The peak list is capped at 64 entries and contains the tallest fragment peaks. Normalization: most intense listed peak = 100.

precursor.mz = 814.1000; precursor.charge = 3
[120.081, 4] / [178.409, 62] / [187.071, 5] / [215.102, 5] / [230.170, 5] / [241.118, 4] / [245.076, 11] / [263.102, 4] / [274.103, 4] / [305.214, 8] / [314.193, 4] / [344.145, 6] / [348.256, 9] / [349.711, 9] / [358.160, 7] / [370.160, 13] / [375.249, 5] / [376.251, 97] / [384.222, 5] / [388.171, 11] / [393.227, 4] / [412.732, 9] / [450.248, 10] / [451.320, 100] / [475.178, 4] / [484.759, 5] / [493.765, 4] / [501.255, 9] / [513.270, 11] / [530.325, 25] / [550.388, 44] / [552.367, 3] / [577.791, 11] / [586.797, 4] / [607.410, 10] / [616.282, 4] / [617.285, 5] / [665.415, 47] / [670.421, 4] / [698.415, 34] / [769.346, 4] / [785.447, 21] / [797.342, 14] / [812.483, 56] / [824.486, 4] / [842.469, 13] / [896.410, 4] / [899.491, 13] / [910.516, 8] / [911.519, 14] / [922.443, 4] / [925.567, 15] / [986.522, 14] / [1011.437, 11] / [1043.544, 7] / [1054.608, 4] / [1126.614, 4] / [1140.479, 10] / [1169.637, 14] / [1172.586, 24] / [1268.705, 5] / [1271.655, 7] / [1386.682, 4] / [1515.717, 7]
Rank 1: [TMTpro]-APGPASGGSGEVDELFDVK[TMTpro]
ID confidence: 0.99
Mods: a TMTpro tag on the N-terminus and a TMTpro tag on K19
Precursor error: +0.1 ppm
Intensity explained: 68%
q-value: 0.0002
Source protein: Coatomer subunit epsilon (COPE, O14579)
Protein positions: 5-23
Species: Homo sapiens
Termini: one end was not made by the enzyme
Order not shown by the fragments: P2-G3, P4-A5
Peak identities: y1 451.32, b1 376.25, y4 812.48, y3 665.42, y2 550.39, b5 698.42, b3 530.33, b11 1172.59, b6 785.45, y5 925.57, b9 986.52, y7 1169.64, b8 899.49, b7 842.47, int(DE) 245.08, a1 348.26, tag ion 305.21, b10 1043.54, b14 1515.72, int(DEL) 358.16, b12 1271.66, int(EVD) 344.15, int(GE) 187.07, int(VD) 215.10, y8 1268.71, a5 670.42, int(SGE) 274.10, y6 1054.61, F immonium 120.08, b13 1386.68, int(FD) 263.10

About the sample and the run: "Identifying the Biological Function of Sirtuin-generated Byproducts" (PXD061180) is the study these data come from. The material is from Homo sapiens. Sample details: strain: HCT116; material: cell lysate; extract: soluble fraction after 48-58 °C heat gradient; multiplexed treatments: water control, O-acetyl-ADP-ribose, ADP-ribose, nicotinamide, NAD, AMP (1 mM each). The protease used was trypsin. Precursors were fragmented using HCD; instrument: Orbitrap Fusion Lumos.